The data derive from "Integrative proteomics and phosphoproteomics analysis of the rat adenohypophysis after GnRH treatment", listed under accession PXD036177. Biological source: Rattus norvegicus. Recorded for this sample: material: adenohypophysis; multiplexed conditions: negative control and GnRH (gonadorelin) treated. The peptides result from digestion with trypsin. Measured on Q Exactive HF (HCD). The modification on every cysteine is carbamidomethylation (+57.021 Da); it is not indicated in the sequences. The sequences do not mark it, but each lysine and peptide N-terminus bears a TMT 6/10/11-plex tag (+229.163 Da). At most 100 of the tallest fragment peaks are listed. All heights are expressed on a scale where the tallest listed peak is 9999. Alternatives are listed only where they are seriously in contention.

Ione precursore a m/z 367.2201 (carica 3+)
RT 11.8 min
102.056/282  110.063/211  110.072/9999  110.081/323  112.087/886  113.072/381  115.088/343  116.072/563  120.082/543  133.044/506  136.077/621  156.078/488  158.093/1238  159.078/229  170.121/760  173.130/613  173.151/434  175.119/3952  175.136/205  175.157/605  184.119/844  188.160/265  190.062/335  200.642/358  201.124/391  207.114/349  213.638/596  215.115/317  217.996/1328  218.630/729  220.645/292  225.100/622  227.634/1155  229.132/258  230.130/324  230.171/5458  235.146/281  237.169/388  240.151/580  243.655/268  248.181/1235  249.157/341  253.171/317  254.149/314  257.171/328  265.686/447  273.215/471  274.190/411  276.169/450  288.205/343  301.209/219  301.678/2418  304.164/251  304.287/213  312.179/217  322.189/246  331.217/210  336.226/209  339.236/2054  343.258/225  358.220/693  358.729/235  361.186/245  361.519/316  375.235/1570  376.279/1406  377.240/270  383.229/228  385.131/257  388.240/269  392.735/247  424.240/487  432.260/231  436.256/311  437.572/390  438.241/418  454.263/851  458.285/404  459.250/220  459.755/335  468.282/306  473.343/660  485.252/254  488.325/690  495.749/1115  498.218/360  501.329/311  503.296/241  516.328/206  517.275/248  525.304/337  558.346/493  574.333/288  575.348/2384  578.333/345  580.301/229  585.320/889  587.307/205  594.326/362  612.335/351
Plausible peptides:
1. HSASLTVR | 99%
Elemental formula: C44[13C]4H83N14[15N]O14
Theoretical neutral mass: 1098.6348 Da
From protein: Non-POU domain-containing octamer-binding protein (Nono, Q5FVM4)
Specificity: one end was not made by the enzyme
Residues the ladder does not order: none
Fragment ions: 175.12 y1; 274.19 y2; 375.24 y3; 488.33 y4; 575.35 y5; 184.12 b1²⁺; 454.26 b2; 227.63 b2²⁺; 525.30 b3; 612.34 b4; 158.09 y1-NH3; 436.26 b2-H2O; 218.63 b2-H2O²⁺; 254.15 b3-H2O²⁺; 594.33 b4-H2O; 339.24 a1; 110.07 Imm-H; 112.09 Imm-R-NH3; 230.17 cleaved tag